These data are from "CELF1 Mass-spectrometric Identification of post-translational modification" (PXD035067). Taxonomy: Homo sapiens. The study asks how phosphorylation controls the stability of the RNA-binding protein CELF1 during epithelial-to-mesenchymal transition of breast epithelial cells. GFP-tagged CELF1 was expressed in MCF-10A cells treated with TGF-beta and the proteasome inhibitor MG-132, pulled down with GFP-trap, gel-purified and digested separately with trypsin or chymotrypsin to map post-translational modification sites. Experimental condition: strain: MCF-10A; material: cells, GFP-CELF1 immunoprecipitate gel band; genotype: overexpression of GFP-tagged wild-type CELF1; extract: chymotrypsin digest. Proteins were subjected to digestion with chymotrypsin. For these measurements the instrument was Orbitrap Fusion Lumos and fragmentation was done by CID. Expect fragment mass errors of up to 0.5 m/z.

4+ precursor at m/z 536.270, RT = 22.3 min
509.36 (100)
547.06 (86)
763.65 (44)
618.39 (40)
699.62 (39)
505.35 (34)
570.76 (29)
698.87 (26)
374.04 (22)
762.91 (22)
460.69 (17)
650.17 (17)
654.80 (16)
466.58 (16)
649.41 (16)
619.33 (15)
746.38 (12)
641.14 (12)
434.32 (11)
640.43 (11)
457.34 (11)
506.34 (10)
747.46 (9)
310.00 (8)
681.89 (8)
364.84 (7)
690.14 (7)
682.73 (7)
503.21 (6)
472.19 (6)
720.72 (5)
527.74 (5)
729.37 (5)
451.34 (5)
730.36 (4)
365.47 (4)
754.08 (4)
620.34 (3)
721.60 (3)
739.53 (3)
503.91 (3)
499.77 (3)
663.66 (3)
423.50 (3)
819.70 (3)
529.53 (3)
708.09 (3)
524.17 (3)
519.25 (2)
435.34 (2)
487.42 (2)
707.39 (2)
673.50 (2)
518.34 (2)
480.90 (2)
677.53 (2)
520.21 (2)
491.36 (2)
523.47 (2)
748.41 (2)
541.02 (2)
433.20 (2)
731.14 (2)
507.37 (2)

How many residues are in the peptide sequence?
18 residues long.

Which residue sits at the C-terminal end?
That is tyrosine (Y).

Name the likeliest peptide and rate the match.
FKIRHNIEDGSVQLADHY - 0.99

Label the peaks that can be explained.
434.32 → y3
505.35 → y4
618.39 → y5
310.00 → y5^2+
746.38 → y6
374.04 → y6^2+
649.41 → b11^2+
698.87 → b12^2+
762.91 → b13^2+
509.36 → b13^3+
547.06 → b14^3+
570.76 → b15^3+
640.43 → b11-H2O^2+
435.34 → y3 isotope
506.34 → y4 isotope
619.33 → y5 isotope